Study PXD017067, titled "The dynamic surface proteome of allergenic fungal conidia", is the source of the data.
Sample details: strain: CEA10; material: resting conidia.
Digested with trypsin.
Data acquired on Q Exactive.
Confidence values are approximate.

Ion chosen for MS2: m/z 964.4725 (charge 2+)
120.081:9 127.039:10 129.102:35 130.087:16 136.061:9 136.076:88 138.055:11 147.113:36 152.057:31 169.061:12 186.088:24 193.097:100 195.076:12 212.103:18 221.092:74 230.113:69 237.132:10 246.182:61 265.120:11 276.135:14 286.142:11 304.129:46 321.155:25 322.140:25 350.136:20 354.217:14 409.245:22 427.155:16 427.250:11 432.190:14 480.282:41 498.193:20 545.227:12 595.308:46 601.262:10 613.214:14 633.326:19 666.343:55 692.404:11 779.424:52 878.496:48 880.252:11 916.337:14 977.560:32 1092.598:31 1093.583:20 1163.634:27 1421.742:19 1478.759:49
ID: GYTQGGSNADVVLADAYVK (99%)
Modifications: none | Elemental formula: C84H130N22O30 | Matched intensity: 77% | Backbone bonds with an ion: 15 of 18 | Protein: Alpha-1,2-mannosidase family protein, putative (AFUA_1G10790, Q4WT26) | Location: 414-432 | Measured neutral mass: 1926.930 Da | Stretches of unproven order: G1-Y2, G6-N8
Fragment matches:
129.102  y1-H2O
130.087  y1-NH3
136.076  immonium Y
147.113  y1
186.088  internal-QG
193.097  a2
212.103  internal-TQ-H2O
221.092  b2
230.113  internal-TQ
246.182  y2
265.120  internal-YT
286.142  internal-ADV
304.129  b3-H2O
322.140  b3
350.136  internal-DAY
409.245  y3
432.190  b4-H2O
480.282  y4
595.308  y5
666.343  y6
779.424  y7
878.496  y8
977.560  y9
1092.598  y10
1163.634  y11
1421.742  y14
1478.759  y15